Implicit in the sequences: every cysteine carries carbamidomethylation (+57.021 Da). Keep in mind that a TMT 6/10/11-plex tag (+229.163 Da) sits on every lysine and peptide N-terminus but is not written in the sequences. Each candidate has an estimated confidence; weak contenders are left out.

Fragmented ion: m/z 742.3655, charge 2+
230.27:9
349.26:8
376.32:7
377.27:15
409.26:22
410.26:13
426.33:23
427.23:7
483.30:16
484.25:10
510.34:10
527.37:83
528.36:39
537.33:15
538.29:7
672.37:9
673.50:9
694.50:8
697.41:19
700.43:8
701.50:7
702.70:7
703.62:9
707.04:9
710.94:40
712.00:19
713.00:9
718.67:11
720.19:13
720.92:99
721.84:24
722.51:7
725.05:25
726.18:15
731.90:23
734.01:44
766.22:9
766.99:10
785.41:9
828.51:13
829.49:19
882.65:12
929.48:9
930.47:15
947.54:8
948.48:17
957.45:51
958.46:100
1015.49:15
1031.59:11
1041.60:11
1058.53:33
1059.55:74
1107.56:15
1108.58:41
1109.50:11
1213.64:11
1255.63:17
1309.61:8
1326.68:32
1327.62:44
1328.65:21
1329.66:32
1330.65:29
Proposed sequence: FCYQETPGPR [near certain, 99%]
Elemental formula: C63[13C]4H99N16[15N]O19S
Matched intensity: 29%
Matched peaks:
  426.33 y4
  527.37 y5
  947.54 y8
  1107.56 y9
  377.27 b1
  537.33 b2
  700.43 b3
  828.51 b4
  957.45 b5
  1058.53 b6
  1309.61 b9
  409.26 y4-NH3
  510.34 y5-NH3
  930.47 y8-NH3
  1041.60 b6-NH3
  349.26 a1
  672.37 a3
  929.48 y8-H2O or a5
  427.23 y4 13C
  528.36 y5 13C

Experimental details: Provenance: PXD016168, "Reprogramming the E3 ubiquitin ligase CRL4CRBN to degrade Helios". Sample species: Homo sapiens. Sample conditions: run type: fraction series; strain: Jurkat; material: cells; health: T-cell acute lymphoblastic leukemia cell line; time: 4 hours; tmt channels: vehicle (DMSO) x3, ALV1 1 µM, ALV2 1 µM; fraction: 22. The protease used was trypsin. Instrument = Orbitrap Fusion Lumos; fragmentation = CID. Fragment masses are of low resolution, good to about 0.5 m/z.